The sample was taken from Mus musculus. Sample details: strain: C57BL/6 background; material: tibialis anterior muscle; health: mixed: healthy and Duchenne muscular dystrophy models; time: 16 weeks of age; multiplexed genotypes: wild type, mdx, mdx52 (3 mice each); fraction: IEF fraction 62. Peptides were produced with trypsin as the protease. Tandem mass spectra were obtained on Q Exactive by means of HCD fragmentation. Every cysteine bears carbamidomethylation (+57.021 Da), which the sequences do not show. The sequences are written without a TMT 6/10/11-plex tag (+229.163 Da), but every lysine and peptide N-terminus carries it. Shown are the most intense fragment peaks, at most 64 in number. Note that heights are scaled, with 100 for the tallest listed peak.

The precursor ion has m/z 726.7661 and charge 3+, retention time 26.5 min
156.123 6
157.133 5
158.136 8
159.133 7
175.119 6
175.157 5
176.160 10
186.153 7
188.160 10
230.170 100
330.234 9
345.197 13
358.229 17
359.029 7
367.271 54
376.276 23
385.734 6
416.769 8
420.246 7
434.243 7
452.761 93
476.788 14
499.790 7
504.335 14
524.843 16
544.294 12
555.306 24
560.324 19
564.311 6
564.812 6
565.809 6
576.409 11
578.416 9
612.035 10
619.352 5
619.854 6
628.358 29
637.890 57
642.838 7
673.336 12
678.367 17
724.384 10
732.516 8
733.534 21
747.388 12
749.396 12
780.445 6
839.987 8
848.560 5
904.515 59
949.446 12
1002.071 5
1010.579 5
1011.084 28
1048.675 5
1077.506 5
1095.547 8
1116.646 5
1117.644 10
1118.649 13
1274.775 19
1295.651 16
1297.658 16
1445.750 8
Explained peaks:
* 230.170 = intact tag
* 345.197 = b1+
* 367.271 = y2++
* 376.276 = y1+
* 452.761 = b4++
* 524.843 = y5++
* 560.324 = int. SKD
* 565.809 = b6++
* 612.035 = y10+++
* 637.890 = y7++
* 733.534 = y2+
* 848.560 = y3+
* 904.515 = b4+
* 1048.675 = y5+
* 1274.775 = y7+
* 1445.750 = b9+
Leading candidate: DSKDPESLDKK - near certain, 99%
Modifications: only the fixed ones
Calculated mass: 2177.2715 Da
Mass error: +2.3 ppm
Organism: Mus musculus
Precursor neutral mass: 2177.276 Da
Residues whose order the peaks leave open: S2-D4, P5-E6, S7-L8